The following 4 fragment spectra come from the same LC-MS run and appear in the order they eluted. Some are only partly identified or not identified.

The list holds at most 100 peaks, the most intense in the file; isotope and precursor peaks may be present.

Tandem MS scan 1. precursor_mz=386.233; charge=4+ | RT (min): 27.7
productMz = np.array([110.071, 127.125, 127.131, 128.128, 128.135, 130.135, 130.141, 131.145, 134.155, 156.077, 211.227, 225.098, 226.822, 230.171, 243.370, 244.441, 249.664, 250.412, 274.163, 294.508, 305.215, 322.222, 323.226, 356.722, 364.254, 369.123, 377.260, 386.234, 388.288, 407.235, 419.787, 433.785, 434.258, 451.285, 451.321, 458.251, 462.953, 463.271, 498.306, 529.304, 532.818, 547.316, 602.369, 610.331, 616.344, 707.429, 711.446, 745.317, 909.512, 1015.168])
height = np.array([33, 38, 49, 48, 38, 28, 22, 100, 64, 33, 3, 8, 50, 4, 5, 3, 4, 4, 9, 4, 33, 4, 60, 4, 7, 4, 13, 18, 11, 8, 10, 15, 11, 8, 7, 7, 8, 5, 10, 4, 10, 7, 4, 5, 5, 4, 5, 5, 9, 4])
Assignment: not identified

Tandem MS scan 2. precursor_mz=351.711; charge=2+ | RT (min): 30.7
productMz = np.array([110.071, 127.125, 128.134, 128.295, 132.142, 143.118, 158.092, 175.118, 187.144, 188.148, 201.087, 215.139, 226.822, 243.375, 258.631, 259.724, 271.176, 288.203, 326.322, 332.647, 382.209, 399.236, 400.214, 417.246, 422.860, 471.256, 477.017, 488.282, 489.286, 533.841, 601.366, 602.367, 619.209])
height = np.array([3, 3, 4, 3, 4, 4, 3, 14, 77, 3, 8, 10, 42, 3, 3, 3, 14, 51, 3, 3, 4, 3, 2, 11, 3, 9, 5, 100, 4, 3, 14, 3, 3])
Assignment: unassigned

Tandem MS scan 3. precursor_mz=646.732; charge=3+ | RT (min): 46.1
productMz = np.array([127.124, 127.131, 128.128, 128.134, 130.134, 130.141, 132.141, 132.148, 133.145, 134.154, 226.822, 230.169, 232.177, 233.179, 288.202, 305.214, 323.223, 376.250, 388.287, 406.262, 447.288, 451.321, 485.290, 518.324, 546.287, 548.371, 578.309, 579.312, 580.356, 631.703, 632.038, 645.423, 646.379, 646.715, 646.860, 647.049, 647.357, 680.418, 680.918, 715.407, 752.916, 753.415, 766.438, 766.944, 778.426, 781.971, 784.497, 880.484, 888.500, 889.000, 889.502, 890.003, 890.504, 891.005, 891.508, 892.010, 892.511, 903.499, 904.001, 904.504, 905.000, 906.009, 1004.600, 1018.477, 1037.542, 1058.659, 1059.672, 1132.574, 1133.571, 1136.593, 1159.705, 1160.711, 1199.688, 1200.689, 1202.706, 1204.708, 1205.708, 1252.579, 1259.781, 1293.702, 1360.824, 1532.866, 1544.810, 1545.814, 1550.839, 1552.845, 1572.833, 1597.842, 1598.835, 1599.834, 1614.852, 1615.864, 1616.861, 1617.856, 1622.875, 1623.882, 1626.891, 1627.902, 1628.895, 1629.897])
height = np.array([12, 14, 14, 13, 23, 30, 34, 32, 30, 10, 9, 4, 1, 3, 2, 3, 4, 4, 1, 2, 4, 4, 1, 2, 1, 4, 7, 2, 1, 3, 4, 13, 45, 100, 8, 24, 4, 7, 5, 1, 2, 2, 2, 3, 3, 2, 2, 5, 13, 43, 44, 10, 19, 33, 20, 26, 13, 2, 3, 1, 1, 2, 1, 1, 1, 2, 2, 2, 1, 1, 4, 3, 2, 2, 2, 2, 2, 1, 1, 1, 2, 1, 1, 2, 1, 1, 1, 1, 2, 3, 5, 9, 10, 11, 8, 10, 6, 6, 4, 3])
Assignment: unknown
Seems to contain ions of: (tmtpro)-TGDTVTGTVRPPK(tmtpro) [z=3] - y1 451.321, y2 548.371, b3 578.309, y3 645.423, b5 778.426, b8 1037.542, y7 1058.659, y8 1159.705

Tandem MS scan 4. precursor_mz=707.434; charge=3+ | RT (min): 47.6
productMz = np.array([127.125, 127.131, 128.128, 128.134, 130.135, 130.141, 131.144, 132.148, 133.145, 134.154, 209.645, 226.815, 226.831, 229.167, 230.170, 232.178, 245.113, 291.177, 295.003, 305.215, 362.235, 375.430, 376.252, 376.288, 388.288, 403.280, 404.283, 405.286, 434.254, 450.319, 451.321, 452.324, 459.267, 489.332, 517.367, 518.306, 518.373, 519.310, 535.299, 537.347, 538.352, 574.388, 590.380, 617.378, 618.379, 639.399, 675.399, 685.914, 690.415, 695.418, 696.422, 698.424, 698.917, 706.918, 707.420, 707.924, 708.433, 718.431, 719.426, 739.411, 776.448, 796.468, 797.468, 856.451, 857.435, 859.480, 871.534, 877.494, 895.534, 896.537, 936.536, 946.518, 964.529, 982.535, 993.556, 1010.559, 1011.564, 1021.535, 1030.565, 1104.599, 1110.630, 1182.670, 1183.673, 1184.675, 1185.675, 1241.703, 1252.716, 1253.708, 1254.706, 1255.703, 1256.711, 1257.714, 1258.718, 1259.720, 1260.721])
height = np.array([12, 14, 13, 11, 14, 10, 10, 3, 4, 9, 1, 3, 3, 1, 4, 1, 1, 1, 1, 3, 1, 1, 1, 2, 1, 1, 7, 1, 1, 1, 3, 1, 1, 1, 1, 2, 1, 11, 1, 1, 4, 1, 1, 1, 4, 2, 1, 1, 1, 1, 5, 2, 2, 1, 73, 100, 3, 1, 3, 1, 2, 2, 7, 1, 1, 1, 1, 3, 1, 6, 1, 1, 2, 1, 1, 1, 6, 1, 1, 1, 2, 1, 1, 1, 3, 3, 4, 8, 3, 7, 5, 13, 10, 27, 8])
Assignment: unknown
Seems to contain ions of: (tmtpro)-VDVTGTSK(tmtpro) [z=2] - y1 451.321, b2 519.310, y2 538.352, b3 618.379, y3 639.399, y4 696.422, b4 719.426, b5 776.448, y5 797.468, b6 877.494, y6 896.537, b7 964.529, y7 1011.564

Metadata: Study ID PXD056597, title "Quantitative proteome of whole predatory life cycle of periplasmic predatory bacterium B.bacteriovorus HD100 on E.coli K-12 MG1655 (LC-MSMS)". Origin (species): Bdellovibrio bacteriovorus HD100. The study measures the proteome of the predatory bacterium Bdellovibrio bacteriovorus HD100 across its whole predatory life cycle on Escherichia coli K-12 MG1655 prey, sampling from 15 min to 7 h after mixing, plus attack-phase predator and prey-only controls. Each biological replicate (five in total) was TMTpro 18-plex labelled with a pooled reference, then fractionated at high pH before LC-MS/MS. Experimental condition: strain: HD100 and K-12 MG1655; material: cell pellet; genotype: wild type; medium: Ca/HEPES buffer. Digestion was done with trypsin. MS instrument: Orbitrap Fusion Lumos.